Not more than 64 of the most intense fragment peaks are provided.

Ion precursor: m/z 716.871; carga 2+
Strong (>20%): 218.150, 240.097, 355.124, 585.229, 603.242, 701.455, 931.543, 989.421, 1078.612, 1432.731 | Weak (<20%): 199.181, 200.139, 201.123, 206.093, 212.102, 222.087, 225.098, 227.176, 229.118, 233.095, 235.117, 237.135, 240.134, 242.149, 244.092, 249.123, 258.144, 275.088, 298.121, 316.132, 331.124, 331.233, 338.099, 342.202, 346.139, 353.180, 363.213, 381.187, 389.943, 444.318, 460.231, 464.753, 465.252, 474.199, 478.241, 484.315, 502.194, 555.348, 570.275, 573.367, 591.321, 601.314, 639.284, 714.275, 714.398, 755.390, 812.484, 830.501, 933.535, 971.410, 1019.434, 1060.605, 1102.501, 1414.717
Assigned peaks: 218.150 -> y2 +AK, 331.233 -> y3 +L, 444.318 -> y4 +L, 573.367 -> y5 +E, 701.455 -> y6 +K, 830.501 -> y7 +E, 931.543 -> y8 +T, 1078.612 -> y9 +F, 240.097 -> b2 +[Gln->pyro-Glu]-QQ, 355.124 -> b3 +D, 502.194 -> b4 +F, 603.242 -> b5 +T, 989.421 -> b8 +EKE, 1102.501 -> b9 +L, 200.139 -> y2-H2O, 201.123 -> y2-NH3, 555.348 -> y5-H2O, 812.484 -> y7-H2O, 1060.605 -> y9-H2O, 222.087 -> b2-H2O, 338.099 -> b3-NH3, 585.229 -> b5-H2O, 714.275 -> b6-H2O, 971.410 -> b8-H2O, 212.102 -> a2, 474.199 -> a4, 1432.731 -> p, 199.181 -> int(LL-CO), 227.176 -> int(LL), 240.134 -> int(EK-H2O), 244.092 -> int(QD), 249.123 -> int(FT), 258.144 -> int(EK), 484.315 -> int(KELL)
Putative peptide: [Gln->pyro-Glu]-QQDFTEKELLAK
Probability correct: 99%
Calculated mass: 1431.7246 Da; Intensity explained: 75%; Source protein: ATP-dependent Clp protease ATP-binding subunit ClpX (clpX, A0A0B6AP09); Organism: Priestia megaterium; Measured neutral mass: 1431.727 Da

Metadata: organism=Priestia megaterium NBRC 15308 = ATCC 14581. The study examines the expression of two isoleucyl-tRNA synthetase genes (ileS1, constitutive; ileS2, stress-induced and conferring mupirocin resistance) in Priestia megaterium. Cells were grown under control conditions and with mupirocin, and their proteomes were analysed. Conditions of this sample: strain: NBRC 15308 (ATCC 14581). The digesting enzyme was trypsin. Spectrometer: Q Exactive.